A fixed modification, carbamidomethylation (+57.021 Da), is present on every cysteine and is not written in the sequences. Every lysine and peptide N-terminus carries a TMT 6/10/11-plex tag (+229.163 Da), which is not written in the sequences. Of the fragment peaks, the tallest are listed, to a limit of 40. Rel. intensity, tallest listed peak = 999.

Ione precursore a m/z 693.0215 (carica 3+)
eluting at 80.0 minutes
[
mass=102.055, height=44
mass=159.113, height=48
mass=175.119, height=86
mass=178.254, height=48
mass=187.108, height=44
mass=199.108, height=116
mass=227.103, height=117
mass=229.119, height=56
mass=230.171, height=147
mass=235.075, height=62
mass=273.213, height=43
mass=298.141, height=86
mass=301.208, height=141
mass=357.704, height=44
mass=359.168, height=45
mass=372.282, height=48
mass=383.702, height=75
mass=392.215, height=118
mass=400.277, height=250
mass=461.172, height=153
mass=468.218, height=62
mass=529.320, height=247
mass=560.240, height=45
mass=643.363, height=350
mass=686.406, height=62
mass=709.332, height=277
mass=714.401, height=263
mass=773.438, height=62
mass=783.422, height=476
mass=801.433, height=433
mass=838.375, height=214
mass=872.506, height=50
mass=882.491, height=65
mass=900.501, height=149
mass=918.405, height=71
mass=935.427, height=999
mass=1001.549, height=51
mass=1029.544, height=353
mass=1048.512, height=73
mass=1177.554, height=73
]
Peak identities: 935.427 [y8+] | 783.422 [b6-H2O+] | 801.433 [b6+] | 1029.544 [b8+] | 643.363 [b4+] | 709.332 [y6+] | 714.401 [b5+] | 400.277 [b2+] | 529.320 [b3+] | 838.375 [y7+] | 461.172 [PEAM[Dioxidation] internal] | 900.501 [b7+] | 230.171 [whole tag] | 301.208 [b1+] | 227.103 [PE internal] | 199.108 [PE-CO internal] | 298.141 [PEA internal] | 175.119 [y1+] | 1048.512 [y9+] | 1177.554 [y10+] | 918.405 [y8-NH3+] | 882.491 [b7-H2O+] | 773.438 [a6+] | 235.075 [AM[Dioxidation] internal] | 468.218 [y8++] | 686.406 [a5+] | 229.119 [VE internal] | 1001.549 [a8+] | 872.506 [a7+] | 159.113 [SV-CO internal] | 372.282 [a2+] | 560.240 [PEAM[Dioxidation]V internal] | 359.168 [y3-NH3+] | 102.055 [imm(E)] | 187.108 [SV internal] | 273.213 [a1+]
Best candidate: AVENASVEIPEAM[Dioxidation]VNSR
P(correct): 85%
Mods: dioxidation on M13
Elemental formula: C83[13C]4H146N23[15N]O32S
Calculated mass: 2076.0360 Da
Precursor error: +3.2 ppm
Explained intensity: 95%
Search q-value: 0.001
Measured neutral mass: 2076.043 Da
Residues the ladder does not order: A12-S16

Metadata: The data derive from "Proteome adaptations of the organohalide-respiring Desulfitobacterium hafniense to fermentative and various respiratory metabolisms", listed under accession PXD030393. Sample organism: Desulfitobacterium hafniense DCB-2. Conditions of this sample: strain: DCB-2; material: cells; extract: OFF-Gel peptide fraction; fraction: 01. Proteins were digested with trypsin. Which instrument and fragmentation? Orbitrap Fusion Lumos and HCD.